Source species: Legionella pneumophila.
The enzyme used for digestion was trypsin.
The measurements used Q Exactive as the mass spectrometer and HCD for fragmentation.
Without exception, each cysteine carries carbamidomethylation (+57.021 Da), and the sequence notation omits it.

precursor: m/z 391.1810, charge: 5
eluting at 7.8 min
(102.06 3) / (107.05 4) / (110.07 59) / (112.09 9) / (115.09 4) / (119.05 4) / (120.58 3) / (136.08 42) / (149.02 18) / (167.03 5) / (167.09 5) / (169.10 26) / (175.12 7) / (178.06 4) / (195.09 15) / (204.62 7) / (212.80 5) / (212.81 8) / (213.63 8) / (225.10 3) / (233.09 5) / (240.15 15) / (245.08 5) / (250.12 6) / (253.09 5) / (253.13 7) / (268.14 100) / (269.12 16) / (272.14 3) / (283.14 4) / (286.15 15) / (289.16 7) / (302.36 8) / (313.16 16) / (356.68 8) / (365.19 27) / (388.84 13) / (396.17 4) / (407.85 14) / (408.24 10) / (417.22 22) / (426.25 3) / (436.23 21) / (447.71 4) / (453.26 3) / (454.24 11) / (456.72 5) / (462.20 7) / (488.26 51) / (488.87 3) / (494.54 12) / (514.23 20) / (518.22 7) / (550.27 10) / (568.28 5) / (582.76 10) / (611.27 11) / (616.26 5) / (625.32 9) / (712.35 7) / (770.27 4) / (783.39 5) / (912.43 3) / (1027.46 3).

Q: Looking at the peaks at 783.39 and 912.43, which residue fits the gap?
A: Here the gap is 129.04, a match for glutamate (E) with its residue mass of 129.04.

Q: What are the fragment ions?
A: y1 at 175.12, y2 at 289.16, y3 at 417.22, y4 at 488.26, y5 at 625.32, y5²⁺ at 313.16, y6 at 712.35, y6²⁺ at 356.68, y7 at 783.39, y8 at 912.43, y8²⁺ at 456.72, y9 at 1027.46, y9²⁺ at 514.23, y10²⁺ at 582.76, y10³⁺ at 388.84, y11²⁺ at 611.27, y11³⁺ at 407.85, y12³⁺ at 462.20, b2 at 286.15, b4 at 454.24, b5 at 568.28, y2-NH3 at 272.14, y8-H2O²⁺ at 447.71, b2-H2O at 268.14, b2-NH3 at 269.12, b3-H2O at 365.19, b4-H2O at 436.23, b5-H2O at 550.27, a1 at 102.06, a4 at 426.25, GH-CO internal at 167.09, GH internal at 195.09, SH internal at 225.10, DE internal at 245.08, HD internal at 253.09, PAN internal at 283.14, imm. H at 110.07, imm. R-NH3 at 112.09, imm. Y at 136.08

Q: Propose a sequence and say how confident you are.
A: ERPANYGHDEASHAQNR (99%)

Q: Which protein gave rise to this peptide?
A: Peptidoglycan-associated lipoprotein (pal, P26493), residues 150 to 166.